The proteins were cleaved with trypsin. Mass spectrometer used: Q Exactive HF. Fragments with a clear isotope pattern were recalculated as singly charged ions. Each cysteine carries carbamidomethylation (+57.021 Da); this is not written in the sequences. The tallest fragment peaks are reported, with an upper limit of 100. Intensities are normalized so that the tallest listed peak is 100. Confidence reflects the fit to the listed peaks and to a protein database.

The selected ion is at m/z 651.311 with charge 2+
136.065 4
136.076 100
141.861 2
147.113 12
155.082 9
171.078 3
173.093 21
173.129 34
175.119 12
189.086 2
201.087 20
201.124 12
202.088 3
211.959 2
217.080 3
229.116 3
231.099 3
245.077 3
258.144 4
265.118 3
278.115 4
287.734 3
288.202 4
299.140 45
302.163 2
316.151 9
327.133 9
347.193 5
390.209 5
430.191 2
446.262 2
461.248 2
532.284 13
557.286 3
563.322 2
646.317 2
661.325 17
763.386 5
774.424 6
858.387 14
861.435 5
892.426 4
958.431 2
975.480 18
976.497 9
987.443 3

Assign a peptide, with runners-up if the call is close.
YYNSLEAAGSAR
Confidence: 0.99

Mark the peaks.
136.076 -> Y immonium, 173.093 -> int(EA-CO), 173.129 -> int(SL-CO), 175.119 -> y1, 201.087 -> int(EA), 201.124 -> int(SL), 278.115 -> int(YN), 299.140 -> a2, 327.133 -> b2, 390.209 -> y4, 461.248 -> y5, 532.284 -> y6, 661.325 -> y7, 774.424 -> y8, 861.435 -> y9, 975.480 -> y10

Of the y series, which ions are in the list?
y1, y4, y5, y6, y7, y8, y9 and y10.

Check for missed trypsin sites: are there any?
Missed sites: 0.

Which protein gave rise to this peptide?
Gem-associated protein 5 TPR domain-containing protein (SMACR_02471, A0A8S8ZVF9), residues 992 to 1003.